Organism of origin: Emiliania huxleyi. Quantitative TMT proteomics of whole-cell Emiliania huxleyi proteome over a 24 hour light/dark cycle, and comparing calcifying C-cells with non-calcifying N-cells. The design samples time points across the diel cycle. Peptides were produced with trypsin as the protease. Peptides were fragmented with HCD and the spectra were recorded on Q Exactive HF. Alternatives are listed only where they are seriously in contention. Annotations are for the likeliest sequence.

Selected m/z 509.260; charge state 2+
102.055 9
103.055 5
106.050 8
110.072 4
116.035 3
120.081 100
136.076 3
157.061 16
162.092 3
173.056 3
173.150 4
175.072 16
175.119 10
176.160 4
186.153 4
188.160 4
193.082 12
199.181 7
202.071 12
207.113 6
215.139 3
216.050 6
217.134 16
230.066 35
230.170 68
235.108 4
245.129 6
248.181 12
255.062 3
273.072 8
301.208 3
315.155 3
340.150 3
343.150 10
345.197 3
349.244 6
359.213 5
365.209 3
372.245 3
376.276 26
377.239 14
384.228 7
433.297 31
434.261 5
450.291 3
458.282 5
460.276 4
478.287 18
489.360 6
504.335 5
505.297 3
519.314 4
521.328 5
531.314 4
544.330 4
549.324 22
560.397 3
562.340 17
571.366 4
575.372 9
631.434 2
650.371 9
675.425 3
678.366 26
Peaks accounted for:
106.050	y1 +S
193.082	y2 +S
340.150	y3 +F
377.239	b1 +(tmt)-F
478.287	b2 +T
549.324	b3 +A
678.366	b4 +E
175.072	y2-H2O
460.276	b2-H2O
531.314	b3-H2O
349.244	a1
450.291	a2
521.328	a3
650.371	a4
102.055	Imm-E
120.081	Imm-F
230.170	tag ion
Assignment: (tmt)-FTAEFSS
Est. probability: 98%
Alternative assignments: none in contention
Elemental formula: C44[13C]4H69N8[15N]O15
Monoisotopic mass: 1016.5018 Da
Explained intensity: 48%
Bond coverage: 6 of 6
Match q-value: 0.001
Stretches of unproven order: none